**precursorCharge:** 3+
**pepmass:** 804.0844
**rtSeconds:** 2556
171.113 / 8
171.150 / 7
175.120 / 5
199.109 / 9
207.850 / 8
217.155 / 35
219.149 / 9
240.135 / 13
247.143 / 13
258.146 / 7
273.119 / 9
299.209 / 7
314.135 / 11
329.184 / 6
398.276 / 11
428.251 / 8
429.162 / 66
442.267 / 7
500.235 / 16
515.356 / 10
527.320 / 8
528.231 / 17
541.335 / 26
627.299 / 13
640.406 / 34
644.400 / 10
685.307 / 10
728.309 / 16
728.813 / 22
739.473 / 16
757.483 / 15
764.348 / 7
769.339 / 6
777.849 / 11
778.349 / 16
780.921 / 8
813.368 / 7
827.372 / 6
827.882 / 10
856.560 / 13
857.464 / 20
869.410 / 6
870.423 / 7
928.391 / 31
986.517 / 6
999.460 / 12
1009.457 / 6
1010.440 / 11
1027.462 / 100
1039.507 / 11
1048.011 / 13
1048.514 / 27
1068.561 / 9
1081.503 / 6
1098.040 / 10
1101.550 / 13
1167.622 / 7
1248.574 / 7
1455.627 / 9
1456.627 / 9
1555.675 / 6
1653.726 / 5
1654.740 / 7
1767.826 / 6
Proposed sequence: TGNAGFHQDVPTDDVVIEKAVVV
Reliability: 0.99
Molecular formula: C106H168N28O36 | Calculated mass: 2409.2176 Da | Explained intensity: 71% | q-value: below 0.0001
Ions assigned:
171.113  AV internal
199.109  PT internal
217.155  y2
240.135  EK-H2O internal
258.146  EK internal
273.119  b3
299.209  KAV internal
314.135  PTD internal
329.184  EKA internal
398.276  KAVV internal
428.251  EKAV internal
429.162  PTDD internal
442.267  IEKA internal
515.356  y5
527.320  y10-NH3++
528.231  PTDDV internal
627.299  PTDDVV internal
644.400  y6
685.307  b7
728.309  b14++
728.813  b14++ M+1
739.473  y7-H2O
757.483  y7
769.339  b15-NH3++
777.849  b15++
778.349  b15++ M+1
813.368  b8
827.372  b16++
856.560  y8
928.391  b9
999.460  a10
1009.457  b10-H2O
1010.440  b10-NH3
1027.462  b10
1039.507  b20-NH3++
1048.011  b20++
1048.514  b20++ M+1
1455.627  b14
1456.627  b14 M+1

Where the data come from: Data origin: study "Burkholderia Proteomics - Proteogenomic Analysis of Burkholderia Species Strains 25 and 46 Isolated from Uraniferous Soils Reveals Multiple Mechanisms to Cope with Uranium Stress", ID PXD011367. The analysed material came from Burkholderia sp. H5.7(2011). Cleavage enzyme: trypsin. MS used: Q Exactive.